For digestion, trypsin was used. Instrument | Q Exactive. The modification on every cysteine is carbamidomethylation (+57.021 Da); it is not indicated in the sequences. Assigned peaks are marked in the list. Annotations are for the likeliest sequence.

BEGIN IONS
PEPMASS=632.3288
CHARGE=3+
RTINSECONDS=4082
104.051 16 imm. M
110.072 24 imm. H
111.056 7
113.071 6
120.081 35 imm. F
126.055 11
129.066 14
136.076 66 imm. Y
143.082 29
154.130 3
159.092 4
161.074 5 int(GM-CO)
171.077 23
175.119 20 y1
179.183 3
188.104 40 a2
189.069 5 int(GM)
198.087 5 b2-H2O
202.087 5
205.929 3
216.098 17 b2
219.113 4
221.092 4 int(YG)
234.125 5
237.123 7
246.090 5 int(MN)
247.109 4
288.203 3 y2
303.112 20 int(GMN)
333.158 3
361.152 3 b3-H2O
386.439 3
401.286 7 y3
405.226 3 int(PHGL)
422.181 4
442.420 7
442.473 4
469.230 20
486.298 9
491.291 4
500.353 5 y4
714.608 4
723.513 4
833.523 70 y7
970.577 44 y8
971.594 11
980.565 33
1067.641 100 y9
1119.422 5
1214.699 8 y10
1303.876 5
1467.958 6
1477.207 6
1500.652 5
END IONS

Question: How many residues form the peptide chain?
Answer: 16 residues in total.

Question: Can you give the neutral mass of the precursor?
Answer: 1893.965 Da, the result of (m/z minus 1.00728) times 3.

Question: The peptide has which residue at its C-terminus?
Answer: R = arginine.

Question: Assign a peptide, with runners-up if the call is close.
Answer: NTYGMNFPHGLYVLIR - confident

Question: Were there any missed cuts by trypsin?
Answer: It has none.

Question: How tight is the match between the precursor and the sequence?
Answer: Theoretical m/z 632.3259; mass error +4.5 ppm.